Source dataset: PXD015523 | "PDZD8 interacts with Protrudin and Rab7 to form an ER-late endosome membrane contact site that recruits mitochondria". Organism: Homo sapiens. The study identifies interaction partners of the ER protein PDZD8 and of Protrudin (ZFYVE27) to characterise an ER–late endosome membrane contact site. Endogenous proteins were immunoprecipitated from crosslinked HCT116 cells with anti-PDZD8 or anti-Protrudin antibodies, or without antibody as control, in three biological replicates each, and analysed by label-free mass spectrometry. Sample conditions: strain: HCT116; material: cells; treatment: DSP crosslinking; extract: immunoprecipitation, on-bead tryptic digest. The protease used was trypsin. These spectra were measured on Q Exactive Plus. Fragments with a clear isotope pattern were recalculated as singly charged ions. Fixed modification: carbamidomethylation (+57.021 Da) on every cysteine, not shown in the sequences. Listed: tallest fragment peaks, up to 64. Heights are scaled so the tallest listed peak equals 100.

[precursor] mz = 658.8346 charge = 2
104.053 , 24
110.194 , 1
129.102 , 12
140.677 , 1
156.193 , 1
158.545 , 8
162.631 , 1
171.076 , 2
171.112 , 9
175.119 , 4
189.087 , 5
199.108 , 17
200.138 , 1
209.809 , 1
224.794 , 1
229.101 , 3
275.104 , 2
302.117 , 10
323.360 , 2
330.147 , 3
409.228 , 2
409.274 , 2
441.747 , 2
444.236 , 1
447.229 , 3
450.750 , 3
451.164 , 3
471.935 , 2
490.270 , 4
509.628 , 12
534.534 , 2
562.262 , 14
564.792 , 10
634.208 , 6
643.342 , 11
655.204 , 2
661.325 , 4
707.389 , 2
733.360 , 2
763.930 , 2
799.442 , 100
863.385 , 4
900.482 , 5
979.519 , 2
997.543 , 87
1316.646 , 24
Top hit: STMPTPGNTAALR (confidence 90%)
Modifications: none
Formula: C54H93N17O19S
Intensity explained: 69%
Bond coverage: 5 of 12
From protein: Conserved oligomeric Golgi complex subunit 5 (COG5, Q9UP83)
Protein's organism: Homo sapiens
Observed mass: 1315.655 Da
Annotation:
y1 +R: 175.119
y8: 799.442
y9 +T: 900.482
y9^2+: 450.750
y10 +P: 997.543
y11^2+ +M: 564.792
b2 +ST: 189.087
y9-H2O^2+: 441.747
y10-H2O^2+: 490.270
b2-H2O: 171.076
b3-H2O: 302.117
internal PT-CO: 171.112
internal PT: 199.108
internal MP: 229.101
internal TMP: 330.147
imm. M: 104.053